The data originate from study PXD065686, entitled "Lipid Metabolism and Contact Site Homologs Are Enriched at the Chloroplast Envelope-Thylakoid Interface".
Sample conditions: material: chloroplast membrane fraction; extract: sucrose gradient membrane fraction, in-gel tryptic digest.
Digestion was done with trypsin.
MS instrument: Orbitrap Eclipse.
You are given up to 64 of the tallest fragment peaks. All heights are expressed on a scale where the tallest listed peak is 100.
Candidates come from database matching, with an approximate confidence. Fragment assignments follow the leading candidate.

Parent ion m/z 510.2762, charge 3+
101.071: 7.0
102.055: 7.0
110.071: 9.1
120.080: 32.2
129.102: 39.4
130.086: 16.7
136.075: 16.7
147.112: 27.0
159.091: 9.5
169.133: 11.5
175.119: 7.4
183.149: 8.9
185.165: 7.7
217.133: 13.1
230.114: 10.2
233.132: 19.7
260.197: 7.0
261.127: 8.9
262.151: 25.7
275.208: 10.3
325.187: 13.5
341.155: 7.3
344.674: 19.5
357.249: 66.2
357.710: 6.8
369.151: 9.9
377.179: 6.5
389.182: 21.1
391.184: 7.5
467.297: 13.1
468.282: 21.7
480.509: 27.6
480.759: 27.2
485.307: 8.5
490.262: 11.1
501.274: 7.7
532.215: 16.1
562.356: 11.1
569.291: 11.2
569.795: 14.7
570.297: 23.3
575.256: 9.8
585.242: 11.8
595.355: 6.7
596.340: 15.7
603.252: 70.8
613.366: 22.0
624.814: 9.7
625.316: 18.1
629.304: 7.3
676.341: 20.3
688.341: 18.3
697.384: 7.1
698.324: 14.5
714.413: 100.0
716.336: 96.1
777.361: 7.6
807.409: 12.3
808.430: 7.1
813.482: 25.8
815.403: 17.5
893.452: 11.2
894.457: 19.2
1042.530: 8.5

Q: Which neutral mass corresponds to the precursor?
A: 1527.807 Da. Working: subtract the proton mass 1.00728 from the m/z, then multiply by 3.

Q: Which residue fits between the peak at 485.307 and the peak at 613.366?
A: Measured gap 128.059 versus residue mass 128.059: a match to glutamine (Q).

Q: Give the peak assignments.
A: 147.112 [y1 +K] | 260.197 [y2 +L] | 357.249 [y3 +P] | 485.307 [y4 +Q] | 613.366 [y5 +Q] | 714.413 [y6 +T] | 357.710 [y6++] | 813.482 [y7 +V] | 369.151 [b4] | 532.215 [b5 +Y] | 603.252 [b6 +A] | 716.336 [b7 +L] | 815.403 [b8 +V] | 129.102 [y1-H2O] | 130.086 [y1-NH3] | 467.297 [y4-H2O] | 468.282 [y4-NH3] | 596.340 [y5-NH3] | 697.384 [y6-NH3] | 585.242 [b6-H2O] | 698.324 [b7-H2O] | 341.155 [a4] | 575.256 [a6] | 688.341 [a7] | 230.114 [int. TQ] | 101.071 [Imm-Q] | 110.071 [Imm-H] | 136.075 [Imm-Y]

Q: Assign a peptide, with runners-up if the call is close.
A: SSGHYALVTQQPLK [very strong, 99%]

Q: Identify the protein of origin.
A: DNA-directed RNA polymerase subunit beta (rpoB, D5MAK7, Pisum sativum), residues 962 to 975; the same sequence is also encoded elsewhere (other genes: 1).